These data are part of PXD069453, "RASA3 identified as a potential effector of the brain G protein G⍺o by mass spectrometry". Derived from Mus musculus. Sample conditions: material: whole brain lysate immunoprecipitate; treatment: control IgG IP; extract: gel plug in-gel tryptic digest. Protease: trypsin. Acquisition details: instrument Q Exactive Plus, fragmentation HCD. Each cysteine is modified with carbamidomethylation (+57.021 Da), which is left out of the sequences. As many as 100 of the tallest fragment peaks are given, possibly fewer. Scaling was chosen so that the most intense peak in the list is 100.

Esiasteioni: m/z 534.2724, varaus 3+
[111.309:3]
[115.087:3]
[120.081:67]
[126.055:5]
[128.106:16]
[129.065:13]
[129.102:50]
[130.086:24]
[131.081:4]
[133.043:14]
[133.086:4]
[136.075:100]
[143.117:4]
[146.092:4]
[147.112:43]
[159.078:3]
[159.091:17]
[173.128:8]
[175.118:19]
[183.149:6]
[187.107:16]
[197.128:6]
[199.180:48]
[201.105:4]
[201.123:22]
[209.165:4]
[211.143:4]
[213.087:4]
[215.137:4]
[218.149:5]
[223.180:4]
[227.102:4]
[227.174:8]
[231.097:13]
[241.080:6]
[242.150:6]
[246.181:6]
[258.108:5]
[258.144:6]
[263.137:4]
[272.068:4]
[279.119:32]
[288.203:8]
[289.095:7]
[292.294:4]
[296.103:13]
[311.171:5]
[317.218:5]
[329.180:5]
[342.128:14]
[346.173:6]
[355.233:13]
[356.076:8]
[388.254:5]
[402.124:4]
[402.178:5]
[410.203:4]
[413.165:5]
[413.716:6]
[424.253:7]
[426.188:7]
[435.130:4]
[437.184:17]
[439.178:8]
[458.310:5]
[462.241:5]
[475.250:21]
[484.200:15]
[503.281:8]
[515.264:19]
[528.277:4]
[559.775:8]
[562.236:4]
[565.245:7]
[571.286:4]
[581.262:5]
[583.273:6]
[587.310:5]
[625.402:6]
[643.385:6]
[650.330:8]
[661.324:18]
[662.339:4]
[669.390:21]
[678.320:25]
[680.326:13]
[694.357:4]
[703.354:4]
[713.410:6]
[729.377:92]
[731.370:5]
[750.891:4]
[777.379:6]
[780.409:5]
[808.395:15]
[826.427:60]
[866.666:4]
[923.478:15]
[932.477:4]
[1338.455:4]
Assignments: Imm-Y at 136.075, y7 at 729.377, y8 at 826.427, y1-H2O at 129.102, a2 at 199.180, y1 at 147.112, b5 at 678.320, y1-NH3 at 130.086, b4 at 515.264, y9 at 923.478, internal PEDAA at 484.200, internal PED at 342.128, Imm-C(cam) at 133.043, b3 at 355.233, y5 at 503.281, b2 at 227.174, a5 at 650.330, internal PPED at 439.178, internal LQCY at 565.245, internal AAV at 242.150, y2 at 246.181, y8++ at 413.716, internal PEDAAV at 583.273, y4 at 388.254, internal LQC at 402.178, y3 at 317.218, y9++ at 462.241, internal PEDA at 413.165, internal DAA at 258.108, b2-H2O at 209.165
Sequence: LLQCYPPPEDAAVK
Confidence in the match: firm, 99%
Lower-ranked matches: n/a
Modified residues: only the fixed ones
Chemical formula: C72H113N17O22S
Monoisotopic mass: 1599.7967 Da
Error: -0.8 ppm
Residues whose order the peaks leave open: P8-E9